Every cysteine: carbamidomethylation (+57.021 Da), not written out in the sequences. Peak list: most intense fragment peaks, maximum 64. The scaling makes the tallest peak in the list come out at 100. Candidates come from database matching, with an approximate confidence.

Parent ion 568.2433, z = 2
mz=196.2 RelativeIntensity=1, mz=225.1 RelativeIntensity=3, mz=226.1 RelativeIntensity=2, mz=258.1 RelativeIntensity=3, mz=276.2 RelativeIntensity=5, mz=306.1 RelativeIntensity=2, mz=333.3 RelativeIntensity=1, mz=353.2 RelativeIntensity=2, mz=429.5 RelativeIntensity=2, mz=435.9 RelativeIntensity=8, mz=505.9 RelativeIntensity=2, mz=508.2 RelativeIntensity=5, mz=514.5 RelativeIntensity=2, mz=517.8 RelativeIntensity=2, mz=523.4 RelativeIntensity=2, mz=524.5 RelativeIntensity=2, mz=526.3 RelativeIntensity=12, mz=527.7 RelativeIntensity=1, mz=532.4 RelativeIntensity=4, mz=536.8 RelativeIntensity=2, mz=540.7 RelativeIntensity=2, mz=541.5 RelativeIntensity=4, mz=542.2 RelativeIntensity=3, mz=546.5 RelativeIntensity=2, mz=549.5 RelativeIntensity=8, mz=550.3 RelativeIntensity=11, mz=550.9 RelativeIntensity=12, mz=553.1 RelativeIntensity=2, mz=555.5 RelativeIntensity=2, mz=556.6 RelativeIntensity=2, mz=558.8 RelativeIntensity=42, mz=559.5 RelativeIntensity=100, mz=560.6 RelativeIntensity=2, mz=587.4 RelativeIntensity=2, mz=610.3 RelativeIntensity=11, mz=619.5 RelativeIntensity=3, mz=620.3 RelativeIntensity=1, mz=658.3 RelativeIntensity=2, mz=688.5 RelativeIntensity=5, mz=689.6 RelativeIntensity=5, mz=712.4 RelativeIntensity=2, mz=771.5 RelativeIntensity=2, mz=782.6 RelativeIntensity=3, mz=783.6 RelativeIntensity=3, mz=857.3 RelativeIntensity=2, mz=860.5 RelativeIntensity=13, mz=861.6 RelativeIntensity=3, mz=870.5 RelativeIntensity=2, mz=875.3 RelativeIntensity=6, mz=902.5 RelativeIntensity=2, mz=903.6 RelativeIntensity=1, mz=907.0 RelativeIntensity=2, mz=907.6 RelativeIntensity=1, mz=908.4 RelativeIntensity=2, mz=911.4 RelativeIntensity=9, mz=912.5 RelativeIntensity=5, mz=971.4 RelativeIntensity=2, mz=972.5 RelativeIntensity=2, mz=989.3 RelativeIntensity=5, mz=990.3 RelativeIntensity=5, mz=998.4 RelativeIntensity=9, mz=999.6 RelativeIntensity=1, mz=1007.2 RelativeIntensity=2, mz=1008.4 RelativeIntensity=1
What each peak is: 610.3 (y4), 782.6 (y6), 911.4 (y7), 998.4 (y8), 225.1 (b2), 526.3 (b5), 875.3 (b7), 989.3 (b8), 508.2 (b5-H2O), 857.3 (b7-H2O), 559.5 (parent-H2O 2+), 912.5 (y7 M+1), 999.6 (y8 M+1)
Potential peptides: {"HSEGDYWNK": "near certain, 99%"}
Theoretical neutral mass: 1134.4730 Da | Precursor mass error: -0.9 ppm | Intensity explained: 47% | Bond coverage: 6 of 8 | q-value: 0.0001 | Measured neutral mass: 1134.472 Da

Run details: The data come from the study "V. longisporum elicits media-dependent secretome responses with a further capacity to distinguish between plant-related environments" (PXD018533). Species of origin: Verticillium longisporum. Supernatant proteins precipitated with TCA/acetone, separated by 12% SDS-PAGE, lanes cut into ten slices, in-gel trypsin digestion; C18 PepMap nano-LC with LTQ Velos Pro MS/MS; Proteome Discoverer Sequest/Mascot search, spectral counting. Protease used: trypsin. Data were collected with CID fragmentation on LTQ Orbitrap Velos. Fragments were measured at unit resolution, so match them within 0.5 m/z.